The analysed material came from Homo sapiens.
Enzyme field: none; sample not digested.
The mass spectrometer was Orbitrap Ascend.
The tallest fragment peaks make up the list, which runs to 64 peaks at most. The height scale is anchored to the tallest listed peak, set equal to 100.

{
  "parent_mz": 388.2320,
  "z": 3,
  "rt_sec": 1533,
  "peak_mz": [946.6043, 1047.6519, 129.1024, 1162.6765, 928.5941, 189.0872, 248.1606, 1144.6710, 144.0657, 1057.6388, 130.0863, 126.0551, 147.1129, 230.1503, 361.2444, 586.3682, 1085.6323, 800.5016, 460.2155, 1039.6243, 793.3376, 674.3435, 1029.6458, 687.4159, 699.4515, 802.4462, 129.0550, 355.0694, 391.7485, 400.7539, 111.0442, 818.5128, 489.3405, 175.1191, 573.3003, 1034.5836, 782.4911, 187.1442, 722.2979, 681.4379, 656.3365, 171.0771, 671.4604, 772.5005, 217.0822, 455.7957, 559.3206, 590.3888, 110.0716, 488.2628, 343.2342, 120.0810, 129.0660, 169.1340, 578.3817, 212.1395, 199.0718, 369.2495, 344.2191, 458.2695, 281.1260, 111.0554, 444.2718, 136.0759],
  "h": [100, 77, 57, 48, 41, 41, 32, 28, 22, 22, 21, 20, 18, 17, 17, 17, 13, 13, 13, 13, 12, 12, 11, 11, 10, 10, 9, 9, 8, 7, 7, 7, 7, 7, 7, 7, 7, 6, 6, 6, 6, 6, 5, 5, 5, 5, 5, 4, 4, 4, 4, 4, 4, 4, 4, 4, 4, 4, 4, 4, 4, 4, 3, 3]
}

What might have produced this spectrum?
  DTSRLTKITK 0.99

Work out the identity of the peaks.
129.1024 is y1-H2O, 130.0863 is y1-NH3, 147.1129 is y1, 189.0872 is a2, 199.0718 is b2-H2O, 217.0822 is b2, 230.1503 is y2-H2O, 248.1606 is y2, 343.2342 is y3-H2O, 344.2191 is y3-NH3, 361.2444 is y3, 458.2695 is b8^2, 460.2155 is b4, 489.3405 is y4, 573.3003 is b5, 590.3888 is y5, 656.3365 is b6-H2O, 674.3435 is b6, 802.4462 is b7, 928.5941 is y8-H2O, 946.6043 is y8, 1029.6458 is y9-H2O, 1047.6519 is y9, 1162.6765 is parent

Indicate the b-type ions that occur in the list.
b2, b4, b5, b6, b7 and b8.

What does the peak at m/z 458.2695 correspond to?
The signal at m/z 458.2695 corresponds to b8^2, namely the first 8 residues (DTSRLTKI), charge 2+.

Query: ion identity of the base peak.
mz=946.6043; ion=y8; description=the last 8 residues (SRLTKITK), charge 1+